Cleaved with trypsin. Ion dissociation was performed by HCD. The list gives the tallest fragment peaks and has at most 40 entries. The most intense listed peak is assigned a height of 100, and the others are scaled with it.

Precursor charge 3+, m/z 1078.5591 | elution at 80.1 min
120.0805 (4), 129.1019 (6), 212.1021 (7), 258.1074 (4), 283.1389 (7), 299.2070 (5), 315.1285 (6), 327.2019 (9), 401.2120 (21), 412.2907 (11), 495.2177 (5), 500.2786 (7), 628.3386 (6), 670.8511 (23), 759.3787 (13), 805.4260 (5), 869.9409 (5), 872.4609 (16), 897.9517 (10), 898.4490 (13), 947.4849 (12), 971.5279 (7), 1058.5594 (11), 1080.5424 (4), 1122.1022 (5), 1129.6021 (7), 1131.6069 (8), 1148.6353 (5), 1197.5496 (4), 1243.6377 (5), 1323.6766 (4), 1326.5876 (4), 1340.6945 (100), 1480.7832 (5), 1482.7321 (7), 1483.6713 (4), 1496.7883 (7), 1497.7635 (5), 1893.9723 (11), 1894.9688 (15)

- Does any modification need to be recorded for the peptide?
  The answer is no.

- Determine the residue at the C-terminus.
  That is arginine (R).

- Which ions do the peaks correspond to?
  120.0805: immonium F, 212.1021: internal-PN, 258.1074: internal-EQ, 283.1389: internal-PNA, 299.2070: internal-KVA, 315.1285: internal-EQG, 401.2120: y3, 412.2907: b4, 495.2177: internal-PPNAD, 500.2786: y4, 628.3386: y5, 670.8511: y12 2+, 759.3787: y6, 872.4609: y7, 897.9517: b17 2+, 898.4490: b17 2+ isotope, 947.4849: b18 2+, 971.5279: y8, 1058.5594: y9, 1129.6021: y10, 1131.6069: b11-NH3, 1148.6353: b11, 1243.6377: y11, 1323.6766: y12-NH3, 1340.6945: y12, 1480.7832: b14, 1496.7883: y14, 1893.9723: b18, 1894.9688: b18 isotope

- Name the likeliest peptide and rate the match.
  LKVAPPNADLEQGFQEGVPNASVIMQVPER
Certainty: 98%

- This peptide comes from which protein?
  Mitochondrial fission factor (MFF, Q9GZY8), residues 53 to 82.

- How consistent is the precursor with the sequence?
  Using the theoretical m/z of 1078.5590, one obtains an error of +0.1 ppm.